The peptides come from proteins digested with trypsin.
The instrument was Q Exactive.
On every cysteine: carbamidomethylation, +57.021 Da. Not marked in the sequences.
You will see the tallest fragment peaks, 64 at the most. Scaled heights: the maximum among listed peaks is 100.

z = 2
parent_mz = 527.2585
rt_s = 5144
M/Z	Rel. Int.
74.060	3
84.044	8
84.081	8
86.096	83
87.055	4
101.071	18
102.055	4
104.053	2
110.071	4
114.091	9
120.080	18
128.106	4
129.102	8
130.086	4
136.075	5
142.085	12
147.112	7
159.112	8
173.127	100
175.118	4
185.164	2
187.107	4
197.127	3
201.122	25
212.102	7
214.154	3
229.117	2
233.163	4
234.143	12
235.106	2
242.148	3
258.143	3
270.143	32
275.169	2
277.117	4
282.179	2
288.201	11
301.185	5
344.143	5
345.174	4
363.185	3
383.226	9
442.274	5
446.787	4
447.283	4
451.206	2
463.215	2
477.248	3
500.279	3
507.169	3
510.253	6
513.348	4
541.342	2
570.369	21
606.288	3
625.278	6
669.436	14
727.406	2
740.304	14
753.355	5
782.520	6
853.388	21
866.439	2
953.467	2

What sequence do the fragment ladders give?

The precursor at m/z 527.2585 with charge 2+ has a neutral mass of 1052.502 Da.

Reading from the C-terminal end, the y series starts at water plus a proton (19.018):
y1 147.112: +128.094 = K
y2 234.143: +87.031 = S
y3 363.185: +129.042 = E
y4 510.253: +147.068 = F
y5 625.278: +115.025 = D
y6 740.304: +115.026 = D
y7 853.388: +113.084 = L/I
The last y ion falls 200.12 short of MH+, which corresponds to a gap consistent with L/I + S, or T + V

Together the steps give {200.12}LDDFESK, with each open stretch written as its mass. L stands for leucine or isoleucine, which have the same mass.

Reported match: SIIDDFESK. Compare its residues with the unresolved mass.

- SI: calculated 200.116, observed 200.12
Calculated mass 1052.503 Da; observed 1052.502 Da.

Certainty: very strong
Explained peaks: 173.127 -> a2, 86.096 -> imm L/I, 201.122 -> b2, 853.388 -> y7, 120.080 -> imm F, 740.304 -> y6, 234.143 -> y2, 84.081 -> imm K-17, 129.102 -> y1-18, 84.044 -> imm E-18, 147.112 -> y1, 625.278 -> y5, 510.253 -> y4, 344.143 -> int. IDD, 102.055 -> imm E, 130.086 -> y1-17, 277.117 -> int. FE, 345.174 -> y3-18, 363.185 -> y3, 507.169 -> int. DDFE, 229.117 -> int. ID